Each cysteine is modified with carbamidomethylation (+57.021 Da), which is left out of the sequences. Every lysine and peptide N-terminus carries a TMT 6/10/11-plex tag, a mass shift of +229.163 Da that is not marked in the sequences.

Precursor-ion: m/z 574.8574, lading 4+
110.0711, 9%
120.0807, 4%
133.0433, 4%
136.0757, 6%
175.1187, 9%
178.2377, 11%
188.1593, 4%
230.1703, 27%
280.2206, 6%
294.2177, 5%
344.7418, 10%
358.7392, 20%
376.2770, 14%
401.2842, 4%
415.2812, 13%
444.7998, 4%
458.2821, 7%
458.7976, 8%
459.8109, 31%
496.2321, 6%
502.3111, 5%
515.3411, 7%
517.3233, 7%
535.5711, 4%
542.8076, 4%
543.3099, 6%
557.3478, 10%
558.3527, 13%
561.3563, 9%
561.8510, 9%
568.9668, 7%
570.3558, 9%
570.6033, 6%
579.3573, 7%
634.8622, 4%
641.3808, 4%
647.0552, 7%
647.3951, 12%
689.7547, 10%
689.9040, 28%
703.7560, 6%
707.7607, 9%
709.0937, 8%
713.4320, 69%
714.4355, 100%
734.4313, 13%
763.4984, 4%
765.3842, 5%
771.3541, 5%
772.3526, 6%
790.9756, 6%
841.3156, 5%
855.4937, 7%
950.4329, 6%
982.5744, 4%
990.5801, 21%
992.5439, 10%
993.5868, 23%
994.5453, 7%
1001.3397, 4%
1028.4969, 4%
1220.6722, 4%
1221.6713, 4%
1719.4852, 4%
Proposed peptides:
  KELSSFIDKGQK - 99%
Mods: only the fixed ones; Error: +1.4 ppm; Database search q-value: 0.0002; Protein: Vitamin D-binding protein (GC, A0ABI7XRM3); Organism: Felis catus; Neutral mass: 2295.400 Da
Annotation: 120.0807 -> imm F; 230.1703 -> intact tag; 294.2177 -> b1²⁺; 358.7392 -> b2²⁺; 376.2770 -> y1; 415.2812 -> b3²⁺; 458.7976 -> b4²⁺; 459.8109 -> y4²⁺; 502.3111 -> b5²⁺; 517.3233 -> y5²⁺; 561.3563 -> y3; 570.3558 -> parent-H2O⁴⁺; 570.6033 -> parent-NH3⁴⁺; 579.3573 -> b9³⁺; 647.3951 -> y7²⁺; 689.9040 -> b8²⁺; 734.4313 -> y9²⁺; 790.9756 -> y10²⁺; 855.4937 -> y11²⁺

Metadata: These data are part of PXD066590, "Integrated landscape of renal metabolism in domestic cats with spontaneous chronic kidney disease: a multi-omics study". organism=Felis catus. Conditions of this sample: material: kidney medulla. Protein cleavage by trypsin. Mass spectrometer: Orbitrap Fusion Lumos.